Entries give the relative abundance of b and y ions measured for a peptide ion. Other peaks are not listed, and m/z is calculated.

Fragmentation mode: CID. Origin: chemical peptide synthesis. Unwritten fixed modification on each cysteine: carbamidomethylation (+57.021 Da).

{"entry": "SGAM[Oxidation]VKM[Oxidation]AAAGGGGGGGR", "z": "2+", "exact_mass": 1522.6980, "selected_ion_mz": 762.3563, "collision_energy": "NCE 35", "mz_array": [363.133, 462.202, 517.248, 574.269, 590.297, 645.306, 716.343, 787.381, 808.369, 879.406, 934.416, 950.443, 1062.511, 1161.579], "intensity_array": [400, 400, 400, 800, 200, 1000, 800, 600, 200, 200, 1000, 400, 600, 200], "label": ["b4+", "b5+", "y7+", "y8+", "b6+", "y9+", "y10+", "y11+", "b8+", "b9+", "y12+", "b10+", "y13+", "y14+"]}

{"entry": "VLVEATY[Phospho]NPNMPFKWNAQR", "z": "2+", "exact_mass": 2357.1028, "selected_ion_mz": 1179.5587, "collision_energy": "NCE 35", "mz_array": [374.215, 441.271, 488.258, 512.308, 674.337, 694.848, 751.870, 802.432, 856.385, 873.385, 923.908, 949.500, 959.427, 970.428, 1023.948, 1028.474, 1046.553, 1067.481, 1073.482, 1181.524, 1291.636, 1312.564, 1388.689, 1502.732, 1556.686, 1745.762, 1846.809, 1870.860, 1917.847, 1984.903], "intensity_array": [60, 20, 150, 60, 300, 80, 50, 180, 70, 60, 130, 50, 260, 120, 70, 60, 1000, 20, 180, 10, 70, 190, 790, 390, 10, 60, 60, 10, 30, 20], "label": ["y3+", "b4+", "y4+", "b5+", "y5+", "y11++", "y12++", "y6+", "b7+", "y13++", "y14++", "y7+", "y15++", "b8+", "y16++", "b17++", "y8+", "b9+", "y17++", "b10+", "y10+", "b11+", "y11+", "y12+", "b13+", "y13+", "y14+", "b15+", "y15+", "b16+"]}

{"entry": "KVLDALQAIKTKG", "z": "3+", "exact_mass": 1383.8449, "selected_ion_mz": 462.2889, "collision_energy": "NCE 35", "mz_array": [204.134, 228.171, 228.644, 273.684, 305.182, 309.203, 320.705, 341.255, 373.232, 384.734, 420.253, 429.774, 433.277, 456.282, 465.293, 522.806, 527.319, 546.361, 579.348, 591.366, 617.398, 628.882, 640.403, 655.414, 745.457, 768.461, 839.499, 858.541, 929.578, 952.583, 1044.605], "intensity_array": [32, 32, 21, 43, 86, 108, 43, 32, 129, 54, 65, 65, 247, 656, 54, 280, 344, 226, 1000, 75, 527, 989, 290, 43, 151, 75, 54, 32, 11, 32, 11], "label": ["y2+", "b2+", "b4++", "y5++", "y3+", "y6++", "b6++", "b3+", "y7++", "b7++", "b8++", "y8++", "y4+", "b4+", "y9++", "y10++", "b5+", "y5+", "y11++", "b11++", "y6+", "y12++", "b6+", "b12++", "y7+", "b7+", "b8+", "y8+", "y9+", "b9+", "y10+"]}

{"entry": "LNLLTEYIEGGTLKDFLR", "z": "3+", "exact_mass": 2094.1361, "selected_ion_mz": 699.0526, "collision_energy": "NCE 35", "mz_array": [228.134, 341.218, 435.271, 454.302, 503.788, 550.298, 555.350, 568.309, 624.851, 678.393, 684.393, 706.383, 770.904, 821.428, 830.943, 877.970, 934.512, 991.533], "intensity_array": [131, 141, 20, 61, 40, 20, 20, 61, 40, 20, 30, 81, 273, 616, 10, 929, 1000, 151], "label": ["b2+", "b3+", "y3+", "b4+", "y9++", "y4+", "b5+", "y10++", "y11++", "y5+", "b6+", "y12++", "y13++", "y14++", "b15++", "y15++", "y16++", "y17++"]}

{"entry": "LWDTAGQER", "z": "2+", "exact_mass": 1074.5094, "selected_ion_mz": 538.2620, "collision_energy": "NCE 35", "mz_array": [175.119, 300.171, 304.162, 415.198, 432.220, 481.720, 489.242, 516.245, 560.279, 587.282, 644.304, 661.326, 772.362, 776.353, 901.405, 962.433], "intensity_array": [20, 520, 50, 200, 50, 100, 510, 120, 230, 220, 30, 300, 30, 1000, 30, 40], "label": ["y1+", "b2+", "y2+", "b3+", "y3+", "y8++", "y4+", "b4+", "y5+", "b5+", "b6+", "y6+", "b7+", "y7+", "b8+", "y8+"]}

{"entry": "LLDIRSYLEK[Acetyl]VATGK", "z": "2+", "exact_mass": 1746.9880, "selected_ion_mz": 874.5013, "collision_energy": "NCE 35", "mz_array": [305.182, 376.219, 475.287, 611.388, 637.361, 645.393, 686.895, 703.904, 761.417, 774.436, 817.959, 861.483, 887.520, 974.567, 1050.583, 1103.609, 1137.615, 1273.715, 1293.716, 1372.783, 1443.821, 1544.868, 1601.890], "intensity_array": [50, 70, 50, 30, 50, 80, 20, 1000, 70, 50, 20, 30, 20, 70, 20, 140, 40, 110, 10, 190, 140, 80, 30], "label": ["y3+", "y4+", "y5+", "b5+", "b10++", "y6+", "b11++", "y12++", "y13++", "y7+", "y14++", "b7+", "y8+", "b8+", "y9+", "b9+", "y10+", "b10+", "y11+", "b11+", "b12+", "b13+", "b14+"]}

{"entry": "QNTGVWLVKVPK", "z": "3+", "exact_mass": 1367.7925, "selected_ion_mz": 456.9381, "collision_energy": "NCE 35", "mz_array": [147.113, 236.168, 243.109, 244.166, 285.702, 342.244, 343.234, 344.156, 401.178, 435.284, 471.329, 484.818, 500.246, 513.790, 563.324, 563.853, 570.397, 611.851, 620.874, 686.326], "intensity_array": [30, 20, 120, 440, 20, 1000, 820, 80, 20, 40, 30, 30, 30, 70, 150, 100, 550, 30, 50, 160], "label": ["y1+", "y4++", "b2+", "y2+", "y5++", "y6++", "y3+", "b3+", "b4+", "y7++", "y4+", "y8++", "b5+", "b9++", "b10++", "y10++", "y5+", "b11++", "y11++", "b6+"]}

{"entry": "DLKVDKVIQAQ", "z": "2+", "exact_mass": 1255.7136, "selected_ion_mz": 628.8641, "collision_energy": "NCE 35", "mz_array": [218.114, 229.118, 343.713, 346.172, 350.205, 357.213, 399.740, 401.227, 450.761, 456.282, 459.256, 514.809, 520.311, 555.830, 558.325, 571.309, 686.420, 699.404, 798.472, 801.446, 900.515, 911.556, 1028.610, 1039.615, 1110.652], "intensity_array": [130, 20, 50, 120, 10, 70, 30, 10, 40, 250, 130, 860, 140, 410, 170, 1000, 200, 160, 240, 490, 770, 370, 50, 360, 260], "label": ["y2+", "b2+", "y6++", "y3+", "b6++", "b3+", "b7++", "y7++", "y8++", "b4+", "y4+", "y9++", "b9++", "b10++", "y5+", "b5+", "y6+", "b6+", "b7+", "y7+", "y8+", "b8+", "y9+", "b9+", "b10+"]}

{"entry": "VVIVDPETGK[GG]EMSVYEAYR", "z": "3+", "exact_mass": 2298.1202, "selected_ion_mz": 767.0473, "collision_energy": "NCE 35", "mz_array": [312.228, 338.182, 409.219, 411.297, 526.324, 538.262, 641.338, 695.327, 701.325, 723.838, 750.374, 752.419, 800.394, 853.467, 881.440, 887.426, 910.488, 944.923, 945.961, 981.480, 994.457, 1018.466, 1050.999, 1063.012, 1100.533, 1147.509], "intensity_array": [50, 30, 30, 40, 60, 50, 30, 30, 450, 30, 50, 30, 70, 30, 20, 450, 10, 400, 110, 40, 470, 20, 1000, 10, 20, 10], "label": ["b3+", "y2+", "y3+", "b4+", "b5+", "y4+", "b11++", "y10++", "y5+", "y11++", "b13++", "b7+", "y6+", "b8+", "b15++", "y7+", "b9+", "y15++", "b16++", "b17++", "y16++", "y8+", "y17++", "b18++", "y18++", "y9+"]}

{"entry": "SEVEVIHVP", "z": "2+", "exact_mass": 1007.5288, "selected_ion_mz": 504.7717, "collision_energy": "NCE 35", "mz_array": [215.139, 217.082, 316.150, 352.198, 396.734, 397.706, 445.193, 447.240, 461.256, 465.282, 544.261, 564.350, 657.345, 693.393, 792.461, 794.404, 893.473], "intensity_array": [90, 590, 330, 420, 280, 40, 280, 270, 120, 570, 330, 350, 280, 560, 1000, 180, 440], "label": ["y2+", "b2+", "b3+", "y3+", "y7++", "b7++", "b4+", "b8++", "y8++", "y4+", "b5+", "y5+", "b6+", "y6+", "y7+", "b7+", "b8+"]}

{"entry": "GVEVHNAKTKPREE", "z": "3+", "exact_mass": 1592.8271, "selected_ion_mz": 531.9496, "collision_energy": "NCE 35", "mz_array": [157.097, 286.140, 380.203, 385.208, 444.251, 468.749, 479.769, 522.267, 536.791, 605.320, 654.855, 658.352, 659.373, 707.347, 719.376, 723.894, 759.400, 835.442], "intensity_array": [20, 50, 20, 10, 10, 50, 270, 20, 20, 300, 400, 40, 20, 30, 1000, 10, 70, 30], "label": ["b2+", "b3+", "y6++", "b4+", "y7++", "b9++", "y8++", "b5+", "y9++", "y10++", "y11++", "y5+", "b12++", "b7+", "y12++", "b13++", "y6+", "b8+"]}

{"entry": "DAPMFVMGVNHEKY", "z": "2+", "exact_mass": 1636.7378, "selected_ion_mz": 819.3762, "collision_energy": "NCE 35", "mz_array": [284.124, 310.176, 415.165, 423.709, 439.219, 489.229, 538.763, 562.233, 576.278, 600.270, 612.298, 661.301, 664.792, 677.818, 690.321, 726.344, 728.839, 761.863, 789.389, 792.342, 846.410, 849.363, 948.432, 977.451, 1062.475, 1076.519, 1199.534, 1223.588, 1328.576, 1354.628, 1451.681], "intensity_array": [40, 70, 50, 20, 70, 50, 40, 130, 90, 50, 80, 220, 130, 100, 280, 1000, 580, 690, 220, 340, 480, 80, 160, 580, 70, 360, 100, 250, 130, 50, 30], "label": ["b3+", "y2+", "b4+", "y7++", "y3+", "y8++", "y9++", "b5+", "y4+", "b11++", "y10++", "b6+", "b12++", "y11++", "y5+", "y12++", "b13++", "y13++", "y6+", "b7+", "y7+", "b8+", "b9+", "y8+", "b10+", "y9+", "b11+", "y10+", "b12+", "y11+", "y12+"]}

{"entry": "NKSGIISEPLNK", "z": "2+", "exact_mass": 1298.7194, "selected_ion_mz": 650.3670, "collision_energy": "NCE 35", "mz_array": [243.145, 261.156, 330.177, 387.199, 471.293, 500.283, 520.293, 577.314, 593.346, 600.335, 613.367, 687.367, 700.399, 800.451, 829.441, 913.535, 970.557, 1039.578, 1057.589, 1153.621], "intensity_array": [160, 40, 90, 40, 510, 280, 10, 20, 180, 110, 290, 520, 60, 630, 390, 90, 430, 170, 1000, 70], "label": ["b2+", "y2+", "b3+", "b4+", "y4+", "b5+", "b10++", "b11++", "y11++", "y5+", "b6+", "y6+", "b7+", "y7+", "b8+", "y8+", "y9+", "b10+", "y10+", "b11+"]}

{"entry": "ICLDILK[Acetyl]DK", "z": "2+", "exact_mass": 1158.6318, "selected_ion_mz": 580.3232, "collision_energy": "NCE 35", "mz_array": [262.140, 274.122, 329.710, 387.206, 432.245, 443.766, 449.757, 502.233, 507.270, 523.781, 545.329, 615.317, 658.413, 728.401, 773.440, 886.524, 898.507, 1013.534, 1046.555], "intensity_array": [100, 300, 20, 50, 240, 60, 90, 200, 60, 440, 320, 50, 120, 90, 360, 1000, 40, 60, 80], "label": ["y2+", "b2+", "y5++", "b3+", "y3+", "y7++", "b7++", "b4+", "b8++", "y8++", "y4+", "b5+", "y5+", "b6+", "y6+", "y7+", "b7+", "b8+", "y8+"]}